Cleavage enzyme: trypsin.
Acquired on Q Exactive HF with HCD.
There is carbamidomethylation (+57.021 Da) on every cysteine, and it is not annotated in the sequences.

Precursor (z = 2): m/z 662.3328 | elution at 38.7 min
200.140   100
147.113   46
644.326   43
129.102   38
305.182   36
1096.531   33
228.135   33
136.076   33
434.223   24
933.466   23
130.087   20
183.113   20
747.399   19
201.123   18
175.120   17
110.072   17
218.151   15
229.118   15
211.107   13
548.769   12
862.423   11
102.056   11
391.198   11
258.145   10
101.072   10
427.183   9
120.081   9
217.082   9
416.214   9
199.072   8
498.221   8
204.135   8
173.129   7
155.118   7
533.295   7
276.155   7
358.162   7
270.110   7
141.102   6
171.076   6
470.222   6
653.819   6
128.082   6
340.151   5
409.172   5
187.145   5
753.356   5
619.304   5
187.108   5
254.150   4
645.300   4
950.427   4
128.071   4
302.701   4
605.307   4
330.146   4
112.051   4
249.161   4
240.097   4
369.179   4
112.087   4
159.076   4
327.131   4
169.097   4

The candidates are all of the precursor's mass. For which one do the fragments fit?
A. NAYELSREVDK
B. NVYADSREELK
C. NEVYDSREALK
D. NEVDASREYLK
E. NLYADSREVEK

The answer is E.

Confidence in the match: high
Fragment matches:
102.056  imm. E
112.087  imm. R-NH3
129.102  y_1-H2O
130.087  y_1-NH3
136.076  imm. Y
147.113  y_1
200.140  a_2
201.123  EV-CO internal
211.107  b_2-NH3
228.135  b_2
229.118  EV internal
258.145  y_2-H2O
276.155  y_2
340.151  EVE-H2O internal
358.162  EVE internal
391.198  b_3
548.769  y_9++
605.307  y_10++
653.819  precursor-NH3++
747.399  y_6
862.423  y_7
933.466  y_8
1096.531  y_9